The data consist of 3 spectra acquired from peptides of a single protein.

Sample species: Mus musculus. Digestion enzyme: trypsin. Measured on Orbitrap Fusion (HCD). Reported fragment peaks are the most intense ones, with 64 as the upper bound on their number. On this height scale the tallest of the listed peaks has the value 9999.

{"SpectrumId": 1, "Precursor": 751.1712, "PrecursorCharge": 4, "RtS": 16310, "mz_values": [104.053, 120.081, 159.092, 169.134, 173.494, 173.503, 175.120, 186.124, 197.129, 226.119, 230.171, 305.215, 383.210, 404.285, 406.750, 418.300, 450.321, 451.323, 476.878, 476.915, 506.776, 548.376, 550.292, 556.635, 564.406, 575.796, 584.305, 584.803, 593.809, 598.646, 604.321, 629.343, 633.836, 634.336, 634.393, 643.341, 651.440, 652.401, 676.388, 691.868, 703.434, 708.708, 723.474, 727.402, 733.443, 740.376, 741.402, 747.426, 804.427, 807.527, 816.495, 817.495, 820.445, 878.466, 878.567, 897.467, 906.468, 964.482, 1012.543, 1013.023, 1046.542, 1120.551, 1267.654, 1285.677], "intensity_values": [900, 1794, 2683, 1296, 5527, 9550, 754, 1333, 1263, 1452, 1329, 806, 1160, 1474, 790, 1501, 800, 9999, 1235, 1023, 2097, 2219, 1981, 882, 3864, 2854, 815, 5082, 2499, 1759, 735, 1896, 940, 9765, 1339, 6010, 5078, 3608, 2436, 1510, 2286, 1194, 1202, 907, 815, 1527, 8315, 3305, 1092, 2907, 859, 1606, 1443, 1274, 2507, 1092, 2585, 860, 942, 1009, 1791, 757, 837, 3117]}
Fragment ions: 451.32 is y1 | 564.41 is y2 | 651.44 is y3 | 807.53 is y5 | 878.57 is y6 | 404.29 is b1 | 703.43 is b4 | 1012.54 is b7 | 506.78 is b7²⁺ | 550.29 is b8²⁺ | 593.81 is b9²⁺ | 1285.68 is b10 | 643.34 is b10²⁺ | 691.87 is b11²⁺ | 741.40 is b12²⁺ | 906.47 is b15²⁺ | 1013.02 is b17²⁺ | 584.80 is b9-H2O²⁺ | 634.34 is b10-H2O²⁺ | 897.47 is b15-H2O²⁺ | 169.13 is int VP-CO | 197.13 is int VP | 383.21 is int PVW | 159.09 is W immonium | 305.22 is whole tag
Candidates:
  (tmtpro)-VLGEHGDSSVPVWSGVNVAGVSLK(tmtpro) (0.99)

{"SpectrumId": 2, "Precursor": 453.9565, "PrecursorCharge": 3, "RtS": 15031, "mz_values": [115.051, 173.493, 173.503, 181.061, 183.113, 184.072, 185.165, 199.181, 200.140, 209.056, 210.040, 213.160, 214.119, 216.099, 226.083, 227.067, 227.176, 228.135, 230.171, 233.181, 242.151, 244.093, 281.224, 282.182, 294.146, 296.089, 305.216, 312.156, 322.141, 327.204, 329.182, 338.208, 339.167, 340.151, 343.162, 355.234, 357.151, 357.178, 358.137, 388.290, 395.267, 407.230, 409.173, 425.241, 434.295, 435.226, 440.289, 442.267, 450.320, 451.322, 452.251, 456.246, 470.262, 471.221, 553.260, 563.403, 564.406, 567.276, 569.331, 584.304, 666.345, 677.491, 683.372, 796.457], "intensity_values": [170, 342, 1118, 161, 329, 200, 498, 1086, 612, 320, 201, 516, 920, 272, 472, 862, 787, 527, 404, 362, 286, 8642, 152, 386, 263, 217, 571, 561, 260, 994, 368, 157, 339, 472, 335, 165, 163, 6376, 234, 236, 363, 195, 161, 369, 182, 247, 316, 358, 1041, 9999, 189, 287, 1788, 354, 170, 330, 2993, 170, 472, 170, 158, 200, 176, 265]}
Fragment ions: 451.32 is y1 | 564.41 is y2 | 677.49 is y3 | 244.09 is b2 | 357.18 is b3 | 470.26 is b4 | 569.33 is b5 | 683.37 is b6 | 796.46 is b7 | 434.30 is y1-NH3 | 226.08 is b2-H2O | 227.07 is b2-NH3 | 339.17 is b3-H2O | 340.15 is b3-NH3 | 452.25 is b4-H2O | 666.35 is b6-NH3 | 216.10 is a2 | 329.18 is a3 | 442.27 is a4 | 185.17 is int IV-CO | 199.18 is int LI-CO | 200.14 is int NL-CO | 213.16 is int IV | 214.12 is int VN | 227.18 is int LI | 228.14 is int NL | 242.15 is int QL | 327.20 is int IVN | 355.23 is int QLI | 440.29 is int LIVN | 305.22 is whole tag
Candidates:
  DQLIVNLLK(tmtpro) (0.99)

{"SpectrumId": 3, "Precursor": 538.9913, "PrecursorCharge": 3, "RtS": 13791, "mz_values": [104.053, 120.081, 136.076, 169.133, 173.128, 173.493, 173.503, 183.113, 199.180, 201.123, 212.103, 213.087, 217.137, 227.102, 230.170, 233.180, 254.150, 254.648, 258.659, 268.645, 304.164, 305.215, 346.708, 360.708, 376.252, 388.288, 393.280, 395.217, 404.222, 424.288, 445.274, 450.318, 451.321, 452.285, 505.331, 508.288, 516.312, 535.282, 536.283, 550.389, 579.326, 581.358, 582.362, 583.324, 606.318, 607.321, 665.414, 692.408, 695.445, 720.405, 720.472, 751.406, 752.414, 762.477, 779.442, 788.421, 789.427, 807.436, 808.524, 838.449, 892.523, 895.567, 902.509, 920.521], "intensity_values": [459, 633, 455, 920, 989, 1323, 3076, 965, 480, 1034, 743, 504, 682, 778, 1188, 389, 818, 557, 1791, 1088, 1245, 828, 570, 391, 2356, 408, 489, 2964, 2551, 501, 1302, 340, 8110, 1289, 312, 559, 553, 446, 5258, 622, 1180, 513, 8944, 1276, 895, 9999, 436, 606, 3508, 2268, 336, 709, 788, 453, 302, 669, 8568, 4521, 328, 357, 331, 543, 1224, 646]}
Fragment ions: 451.32 is y1 | 582.36 is y2 | 695.45 is y3 | 808.52 is y4 | 895.57 is y5 | 376.25 is b1 | 536.28 is b2 | 607.32 is b3 | 720.41 is b4 | 807.44 is b5 | 920.52 is b6 | 789.43 is b5-H2O | 902.51 is b6-H2O | 508.29 is a2 | 579.33 is a3 | 692.41 is a4 | 779.44 is a5 | 892.52 is a6 | 173.13 is int IS-CO | 183.11 is int IS-H2O | 201.12 is int IS | 104.05 is M immonium | 305.22 is whole tag
Candidates:
  (tmtpro)-AC(cam)AISILMK(tmtpro) (0.99)

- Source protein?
  L-lactate dehydrogenase A chain (Ldha, P06151).

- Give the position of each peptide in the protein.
  DQLIVNLLK (6-14), ACAISILMK (34-42), VLGEHGDSSVPVWSGVNVAGVSLK (189-212).

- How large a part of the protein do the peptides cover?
  Of 332 residues, they cover 42 (13%).